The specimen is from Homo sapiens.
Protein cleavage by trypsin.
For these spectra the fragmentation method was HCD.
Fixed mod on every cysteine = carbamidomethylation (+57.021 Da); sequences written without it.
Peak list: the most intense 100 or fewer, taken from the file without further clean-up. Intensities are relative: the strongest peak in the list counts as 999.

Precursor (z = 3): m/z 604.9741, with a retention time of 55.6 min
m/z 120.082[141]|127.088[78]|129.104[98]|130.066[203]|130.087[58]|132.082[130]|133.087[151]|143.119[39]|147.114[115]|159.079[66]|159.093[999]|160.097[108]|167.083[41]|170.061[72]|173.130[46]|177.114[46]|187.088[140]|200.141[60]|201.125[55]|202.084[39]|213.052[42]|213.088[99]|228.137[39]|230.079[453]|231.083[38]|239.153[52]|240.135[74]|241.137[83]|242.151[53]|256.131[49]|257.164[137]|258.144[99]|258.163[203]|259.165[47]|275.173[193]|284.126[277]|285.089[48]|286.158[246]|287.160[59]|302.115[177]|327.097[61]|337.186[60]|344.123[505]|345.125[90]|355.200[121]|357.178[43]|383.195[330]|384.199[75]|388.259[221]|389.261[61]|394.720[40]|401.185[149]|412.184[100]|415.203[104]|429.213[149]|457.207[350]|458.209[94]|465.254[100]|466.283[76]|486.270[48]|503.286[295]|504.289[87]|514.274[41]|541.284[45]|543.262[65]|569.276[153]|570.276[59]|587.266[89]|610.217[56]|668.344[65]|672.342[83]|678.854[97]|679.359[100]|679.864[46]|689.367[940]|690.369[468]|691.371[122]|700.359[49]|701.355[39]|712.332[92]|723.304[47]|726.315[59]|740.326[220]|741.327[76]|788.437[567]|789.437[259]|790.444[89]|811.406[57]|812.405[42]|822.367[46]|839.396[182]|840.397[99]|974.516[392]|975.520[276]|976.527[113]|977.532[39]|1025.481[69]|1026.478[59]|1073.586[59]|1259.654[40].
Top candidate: NDNIPN(deam)AVWVWDIQK
Confidence in the match: 0.99
Modifications: deamidation on N6; Formula: C83H121N21O25; Cleavages seen: 12 of 14; Species: Homo sapiens; Precursor neutral mass: 1811.900 Da
Annotation:
129.104 y1-H2O
130.087 y1-NH3
147.114 y1
159.093 Imm-W
160.097 Imm-W isotope
200.141 internal NI-CO
202.084 a2
213.052 b2-NH3
213.088 internal PN(deam)
228.137 internal NI
230.079 b2
231.083 b2 isotope
242.151 internal IQ
257.164 y2-H2O
258.144 y2-NH3
258.163 internal VW-CO
259.165 internal VW-CO isotope
275.173 y2
284.126 internal PN(deam)A
286.158 internal VW
287.160 internal VW isotope
302.115 internal WD
327.097 b3-NH3
344.123 b3
345.125 b3 isotope
357.178 internal DIQ
383.195 internal PN(deam)AV
384.199 internal PN(deam)AV isotope
388.259 y3
389.261 y3 isotope
394.720 y6++
401.185 internal VWD
415.203 internal WDI
429.213 a4
457.207 b4
458.209 b4 isotope
503.286 y4
504.289 y4 isotope
543.262 internal WDIQ
569.276 internal PN(deam)AVW
570.276 internal PN(deam)AVW isotope
587.266 internal WVWD
668.344 internal PN(deam)AVWV
672.342 y5-NH3
678.854 y11++
679.359 y11++ isotope
679.864 y11++ 2nd isotope
689.367 y5
690.369 y5 isotope
691.371 y5 2nd isotope
712.332 a7
723.304 b7-NH3
740.326 b7
741.327 b7 isotope
788.437 y6
789.437 y6 isotope
790.444 y6 2nd isotope
811.406 a8
812.405 a8 isotope
822.367 b8-NH3
839.396 b8
840.397 b8 isotope
974.516 y7
975.520 y7 isotope
976.527 y7 2nd isotope
977.532 y7 3rd isotope
1025.481 b9
1026.478 b9 isotope
1073.586 y8
1259.654 y10